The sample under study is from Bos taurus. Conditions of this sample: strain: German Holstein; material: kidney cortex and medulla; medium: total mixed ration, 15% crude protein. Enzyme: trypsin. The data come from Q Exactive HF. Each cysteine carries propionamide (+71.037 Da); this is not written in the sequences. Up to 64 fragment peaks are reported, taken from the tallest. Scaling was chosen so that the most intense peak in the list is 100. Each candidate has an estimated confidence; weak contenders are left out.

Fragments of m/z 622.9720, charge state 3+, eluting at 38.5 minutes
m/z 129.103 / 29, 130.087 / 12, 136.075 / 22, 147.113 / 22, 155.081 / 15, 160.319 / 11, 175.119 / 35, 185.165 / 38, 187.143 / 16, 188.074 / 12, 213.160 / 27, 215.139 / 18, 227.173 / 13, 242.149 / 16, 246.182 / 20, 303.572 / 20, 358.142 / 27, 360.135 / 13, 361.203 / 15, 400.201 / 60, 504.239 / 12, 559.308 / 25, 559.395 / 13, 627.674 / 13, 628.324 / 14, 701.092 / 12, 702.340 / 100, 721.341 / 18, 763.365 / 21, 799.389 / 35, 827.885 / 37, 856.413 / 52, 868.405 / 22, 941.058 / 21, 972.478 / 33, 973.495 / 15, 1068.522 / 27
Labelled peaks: 155.081 int GP, 175.119 y1, 187.143 a2, 215.139 b2, 400.201 y7++, 504.239 y4, 702.340 y6, 799.389 y7, 856.413 y8, 868.405 y16-H2O++, 1068.522 b10
Call: LTLEHGTMQGPPTEAER, probability 0.90
Mods: none | Elemental formula: C78H127N23O28S | Calculated monoisotopic mass: 1865.8942 Da | Order not shown by the fragments: L1-T2, L3-Q9, P12-T13, E14-E16